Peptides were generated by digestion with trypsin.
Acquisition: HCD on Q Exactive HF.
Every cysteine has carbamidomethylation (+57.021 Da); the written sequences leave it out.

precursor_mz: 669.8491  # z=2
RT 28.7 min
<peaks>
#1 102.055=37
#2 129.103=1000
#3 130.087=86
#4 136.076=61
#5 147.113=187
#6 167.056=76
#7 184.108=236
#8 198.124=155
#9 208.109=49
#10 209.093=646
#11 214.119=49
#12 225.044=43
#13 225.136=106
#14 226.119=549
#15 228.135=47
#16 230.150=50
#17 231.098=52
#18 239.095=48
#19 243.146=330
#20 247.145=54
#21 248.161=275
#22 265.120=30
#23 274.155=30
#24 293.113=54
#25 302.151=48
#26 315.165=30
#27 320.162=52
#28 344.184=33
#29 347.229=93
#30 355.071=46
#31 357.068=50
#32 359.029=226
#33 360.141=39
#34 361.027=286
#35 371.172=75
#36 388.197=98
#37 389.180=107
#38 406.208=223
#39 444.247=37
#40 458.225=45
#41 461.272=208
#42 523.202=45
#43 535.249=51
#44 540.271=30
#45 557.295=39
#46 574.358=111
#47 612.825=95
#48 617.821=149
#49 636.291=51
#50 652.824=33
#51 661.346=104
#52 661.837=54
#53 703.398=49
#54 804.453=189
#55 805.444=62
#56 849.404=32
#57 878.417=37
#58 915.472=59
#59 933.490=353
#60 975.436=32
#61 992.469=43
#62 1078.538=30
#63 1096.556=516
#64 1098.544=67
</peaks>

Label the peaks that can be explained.
y1 (147.113) | y2 (248.161) | y3 (347.229) | y4 (461.272) | y5 (574.358) | y6 (703.398) | y7 (804.453) | y8 (933.490) | y9 (1096.556) | y10^2+ (612.825) | b2 (243.146) | b3 (406.208) | b4 (535.249) | b5 (636.291) | b7 (878.417) | b8 (992.469) | y1-H2O (129.103) | y1-NH3 (130.087) | y2-H2O (230.150) | y4-NH3 (444.247) | y8-H2O (915.472) | y9-H2O (1078.538) | y9-NH3^2+ (540.271) | b2-H2O (225.136) | b2-NH3 (226.119) | b3-H2O (388.197) | b3-NH3 (389.180) | b8-NH3 (975.436) | int(NV) (214.119) | int(IN) (228.135) | int(ET) (231.098) | int(YE-CO) (265.120) | int(YE) (293.113) | int(NVT) (315.165) | int(TEI) (344.184) | int(ETE) (360.141) | int(TEIN) (458.225) | int(YETE) (523.202) | imm. E (102.055) | imm. Y (136.076)

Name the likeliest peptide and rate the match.
NKYETEINVTK 0.99